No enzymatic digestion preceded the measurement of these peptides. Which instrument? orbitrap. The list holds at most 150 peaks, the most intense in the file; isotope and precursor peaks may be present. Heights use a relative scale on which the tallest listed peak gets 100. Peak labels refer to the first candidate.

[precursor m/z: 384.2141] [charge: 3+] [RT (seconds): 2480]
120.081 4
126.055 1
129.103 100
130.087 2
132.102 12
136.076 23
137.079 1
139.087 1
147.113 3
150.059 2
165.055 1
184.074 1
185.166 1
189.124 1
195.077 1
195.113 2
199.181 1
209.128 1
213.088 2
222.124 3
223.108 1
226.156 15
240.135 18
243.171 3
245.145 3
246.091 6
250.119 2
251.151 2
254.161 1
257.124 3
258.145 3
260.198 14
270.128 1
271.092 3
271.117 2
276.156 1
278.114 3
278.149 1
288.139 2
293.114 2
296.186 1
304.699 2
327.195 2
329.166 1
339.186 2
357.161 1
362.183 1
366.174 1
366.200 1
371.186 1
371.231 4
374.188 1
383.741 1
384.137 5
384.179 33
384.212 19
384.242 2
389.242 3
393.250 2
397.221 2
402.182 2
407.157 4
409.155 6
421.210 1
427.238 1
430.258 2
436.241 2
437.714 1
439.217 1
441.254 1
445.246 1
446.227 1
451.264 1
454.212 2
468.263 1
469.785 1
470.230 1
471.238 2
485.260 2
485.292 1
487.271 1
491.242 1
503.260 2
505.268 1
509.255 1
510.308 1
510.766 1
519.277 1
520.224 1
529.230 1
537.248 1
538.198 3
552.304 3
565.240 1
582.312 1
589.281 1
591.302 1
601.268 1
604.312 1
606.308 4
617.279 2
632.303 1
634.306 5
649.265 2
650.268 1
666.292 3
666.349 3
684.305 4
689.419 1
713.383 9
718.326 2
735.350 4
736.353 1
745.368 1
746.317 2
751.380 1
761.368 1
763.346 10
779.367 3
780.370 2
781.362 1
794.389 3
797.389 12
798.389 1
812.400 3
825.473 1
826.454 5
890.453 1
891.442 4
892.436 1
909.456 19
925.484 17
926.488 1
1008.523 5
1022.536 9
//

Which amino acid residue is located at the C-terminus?
Leucine or isoleucine [L/I].

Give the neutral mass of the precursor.
First m/z − 1.00728, then × 3: 1149.620 Da.

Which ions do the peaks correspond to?
y1 at 132.10, immonium Y at 136.08, immonium Y M+1 at 137.08, b2-NH3 at 209.13, b2 at 226.16, y2-NH3 at 243.17, y2 at 260.20, y3-H2O at 371.23, int KMN at 374.19, y3 at 389.24, int NYE at 407.16, int MNY at 409.16, int YEK at 421.21, b7-NH3^2 at 437.71, b7^2 at 446.23, b4-NH3 at 468.26, int PKMN at 471.24, b4 at 485.29, y8-NH3^2 at 503.26, int KMNY at 537.25, int MNYE at 538.20, y4 at 552.30, b5-NH3 at 582.31, int PKMNY at 634.31, y5 at 666.35, b6-NH3 at 745.37, int PKMNYE at 763.35, y6 at 797.39, y6 M+1 at 798.39, b7 at 891.44, y7 at 925.48, y7 M+1 at 926.49, y8 at 1022.54

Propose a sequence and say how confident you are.
* KPKMNYEKL, probability 0.99

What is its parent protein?
Protein C-ets-1 (ETS1, P14921), residues 381 to 389; number of other genes with the same peptide: 1.

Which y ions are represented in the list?
y1, y2, y3, y4, y5, y6, y7 and y8.

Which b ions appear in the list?
b2, b4 and b7.

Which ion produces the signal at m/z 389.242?
The peak at m/z 389.242 is y3: the last 3 residues (EKL), charge 1+.